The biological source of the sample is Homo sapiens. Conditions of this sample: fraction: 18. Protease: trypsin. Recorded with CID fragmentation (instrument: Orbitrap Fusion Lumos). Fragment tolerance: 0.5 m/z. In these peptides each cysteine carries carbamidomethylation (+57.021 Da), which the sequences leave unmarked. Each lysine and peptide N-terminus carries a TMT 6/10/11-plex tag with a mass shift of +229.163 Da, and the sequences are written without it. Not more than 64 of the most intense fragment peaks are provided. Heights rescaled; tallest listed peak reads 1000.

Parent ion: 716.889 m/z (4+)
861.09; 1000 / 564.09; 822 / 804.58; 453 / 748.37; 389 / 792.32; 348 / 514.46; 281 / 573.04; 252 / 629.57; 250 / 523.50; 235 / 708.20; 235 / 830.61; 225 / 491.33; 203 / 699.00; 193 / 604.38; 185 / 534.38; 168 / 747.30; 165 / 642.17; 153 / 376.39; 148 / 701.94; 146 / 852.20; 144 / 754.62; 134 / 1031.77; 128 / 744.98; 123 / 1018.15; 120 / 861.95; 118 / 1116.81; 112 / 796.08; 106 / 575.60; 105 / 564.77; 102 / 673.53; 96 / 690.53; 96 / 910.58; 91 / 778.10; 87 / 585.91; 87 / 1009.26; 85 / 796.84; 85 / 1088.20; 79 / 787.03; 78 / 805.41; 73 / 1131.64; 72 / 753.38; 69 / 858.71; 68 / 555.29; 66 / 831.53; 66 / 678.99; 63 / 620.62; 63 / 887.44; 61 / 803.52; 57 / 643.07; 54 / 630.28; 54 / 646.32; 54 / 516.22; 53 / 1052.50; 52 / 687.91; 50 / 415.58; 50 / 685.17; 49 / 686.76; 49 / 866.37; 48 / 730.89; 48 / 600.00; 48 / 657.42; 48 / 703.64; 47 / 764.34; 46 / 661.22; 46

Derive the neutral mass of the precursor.
The m/z less the proton mass (1.00728), all multiplied by 4, is 2863.527 Da.

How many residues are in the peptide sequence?
21 amino acid residues.

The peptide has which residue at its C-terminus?
K, lysine.

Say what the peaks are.
y1 (376.39); y2 (491.33); b7^2 (523.50); b8^2 (573.04); y3 or b3 (604.38); b9^2 (629.57); y4-18 (657.42); y11^2 (747.30); y12^2 (804.58); b5 (830.61); b5+i (831.53); y13^2 (861.09); y14^2 (910.58); y16^2 (1018.15)

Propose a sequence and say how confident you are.
  FVQLINTVLNGDQHFM[Oxidation]SALDK [0.99]